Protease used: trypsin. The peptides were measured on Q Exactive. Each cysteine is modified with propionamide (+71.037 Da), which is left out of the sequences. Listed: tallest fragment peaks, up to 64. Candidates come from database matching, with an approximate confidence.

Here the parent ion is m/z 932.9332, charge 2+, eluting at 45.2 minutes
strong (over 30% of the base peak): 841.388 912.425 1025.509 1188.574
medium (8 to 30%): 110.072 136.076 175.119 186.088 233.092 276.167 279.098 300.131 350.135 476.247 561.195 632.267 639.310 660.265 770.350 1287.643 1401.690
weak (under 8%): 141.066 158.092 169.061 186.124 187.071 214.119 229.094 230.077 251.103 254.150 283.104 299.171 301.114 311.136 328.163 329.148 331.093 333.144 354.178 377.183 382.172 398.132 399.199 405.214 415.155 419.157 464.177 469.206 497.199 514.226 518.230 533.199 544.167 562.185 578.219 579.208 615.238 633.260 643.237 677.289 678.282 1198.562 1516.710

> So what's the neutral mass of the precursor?
In daltons, 1863.852, from (m/z − 1.00728) × 2.

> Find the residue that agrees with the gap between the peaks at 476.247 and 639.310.
It works out to 163.063, which fits tyrosine (Y) (residue mass 163.063).

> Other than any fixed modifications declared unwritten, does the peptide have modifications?
No, none to report.

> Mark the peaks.
mz,ion
175.12,y1 +R
276.17,y2 +T
405.21,y3 +E
476.25,y4 +A
639.31,y5 +Y
770.35,y6 +M
841.39,y7 +A
912.43,y8 +A
1025.51,y9 +L
1188.57,y10 +Y
1287.64,y11 +V
1401.69,y12 +N
279.10,b2 +YD
350.14,b3 +A
464.18,b4 +N
578.22,b5 +N
677.29,b6 +V
158.09,y1-NH3
561.20,b5-NH3
660.27,b6-NH3
251.10,a2
186.09,int AN
186.12,int NV-CO
187.07,int DA
214.12,int NV
229.09,int NN
300.13,int ANN
301.11,int DAN
328.16,int NNV
377.18,int NVY
399.20,int ANNV
415.16,int DANN
136.08,immonium Y

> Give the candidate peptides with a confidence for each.
YDANNVYLAAMYAETR (99%)

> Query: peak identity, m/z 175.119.
m/z 175.119 is due to y1, that is, the last residue (R), charge 1+.